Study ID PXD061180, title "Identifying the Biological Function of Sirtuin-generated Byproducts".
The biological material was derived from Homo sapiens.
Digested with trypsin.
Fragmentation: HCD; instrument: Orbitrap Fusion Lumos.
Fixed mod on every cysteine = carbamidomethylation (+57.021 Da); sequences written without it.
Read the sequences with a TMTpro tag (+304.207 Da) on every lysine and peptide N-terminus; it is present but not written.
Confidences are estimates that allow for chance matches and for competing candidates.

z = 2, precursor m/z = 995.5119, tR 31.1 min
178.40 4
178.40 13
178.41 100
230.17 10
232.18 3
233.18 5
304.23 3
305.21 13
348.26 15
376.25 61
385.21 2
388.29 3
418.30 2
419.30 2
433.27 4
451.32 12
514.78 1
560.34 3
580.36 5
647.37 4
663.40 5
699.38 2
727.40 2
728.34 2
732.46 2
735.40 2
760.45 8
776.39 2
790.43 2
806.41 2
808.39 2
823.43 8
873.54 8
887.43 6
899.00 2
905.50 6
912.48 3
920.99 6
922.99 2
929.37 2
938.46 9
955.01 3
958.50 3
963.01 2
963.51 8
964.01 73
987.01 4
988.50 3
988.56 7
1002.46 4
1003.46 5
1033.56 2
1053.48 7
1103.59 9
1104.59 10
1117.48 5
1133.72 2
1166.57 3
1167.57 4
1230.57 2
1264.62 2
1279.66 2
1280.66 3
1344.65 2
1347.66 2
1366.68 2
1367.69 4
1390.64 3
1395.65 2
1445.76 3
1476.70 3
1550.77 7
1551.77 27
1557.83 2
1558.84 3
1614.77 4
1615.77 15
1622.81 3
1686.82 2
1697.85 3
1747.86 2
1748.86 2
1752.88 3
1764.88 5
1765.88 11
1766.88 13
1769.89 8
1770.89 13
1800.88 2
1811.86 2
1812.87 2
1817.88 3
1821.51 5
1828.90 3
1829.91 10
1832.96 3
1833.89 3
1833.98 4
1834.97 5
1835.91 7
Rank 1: APSSLIDDCM(+15.99)EK (prob. 99%)
Mods: oxidation on M10; Calculated monoisotopic mass: 1989.0044 Da; Bond coverage: 10 of 11; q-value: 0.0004; Protein: TBC1 domain family member 4 (TBC1D4, O60343); Order taken from the database: P2-S3
Fragment assignments: 451.32 = y(1), 580.36 = y(2), 727.40 = y(3), 887.43 = y(4), 1002.46 = y(5), 1117.48 = y(6), 1230.57 = y(7), 1614.77 = y(11), 376.25 = b(1), 560.34 = b(3), 647.37 = b(4), 760.45 = b(5), 873.54 = b(6), 988.56 = b(7), 1103.59 = b(8), 663.40 = y(3)-CH4SO, 823.43 = y(4)-CH4SO, 938.46 = y(5)-CH4SO, 1053.48 = y(6)-CH4SO, 1166.57 = y(7)-CH4SO, 1279.66 = y(8)-CH4SO, 1366.68 = y(9)-CH4SO, 1550.77 = y(11)-CH4SO, 348.26 = a(1), 732.46 = a(5), 963.51 = prec-CH4SO^2, 385.21 = internal-PSSL, 305.21 = whole tag, 1003.46 = y(5)+i, 1104.59 = b(8)+i, 1280.66 = y(8)-CH4SO+i